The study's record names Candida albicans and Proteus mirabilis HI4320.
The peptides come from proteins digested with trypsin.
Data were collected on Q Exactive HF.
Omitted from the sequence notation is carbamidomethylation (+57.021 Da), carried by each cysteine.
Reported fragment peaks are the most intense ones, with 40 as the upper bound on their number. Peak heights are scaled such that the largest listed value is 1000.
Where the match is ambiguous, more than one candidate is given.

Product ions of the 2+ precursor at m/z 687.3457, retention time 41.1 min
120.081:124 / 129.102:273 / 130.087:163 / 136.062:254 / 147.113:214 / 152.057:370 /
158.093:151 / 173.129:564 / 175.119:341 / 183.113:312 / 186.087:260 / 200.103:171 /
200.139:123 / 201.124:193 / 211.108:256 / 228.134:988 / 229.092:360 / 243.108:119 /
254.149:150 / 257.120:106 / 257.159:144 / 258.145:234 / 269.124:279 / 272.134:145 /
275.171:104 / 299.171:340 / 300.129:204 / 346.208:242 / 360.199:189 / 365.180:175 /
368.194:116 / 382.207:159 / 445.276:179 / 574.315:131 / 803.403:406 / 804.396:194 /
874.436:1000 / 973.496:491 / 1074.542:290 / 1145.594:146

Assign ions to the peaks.
- y1 +K, 147.113
- y2 +Q, 275.171
- y3 +A, 346.208
- y4 +V, 445.276
- y5 +E, 574.315
- y10, 1145.594
- b3 +GGN, 229.092
- b4 +A, 300.129
- y1-H2O, 129.102
- y1-NH3, 130.087
- y2-H2O, 257.159
- y2-NH3, 258.145
- a4, 272.134
- GNA internal, 243.108

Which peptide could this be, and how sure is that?
GGNAQQMIEVAQK (firm, 99%)
Likely co-fragmented peptide: LNATVADSQLGQR (2+), giving y1 175.119, b2 228.134, b3 299.171, y3 360.199, y7 803.403, y8 874.436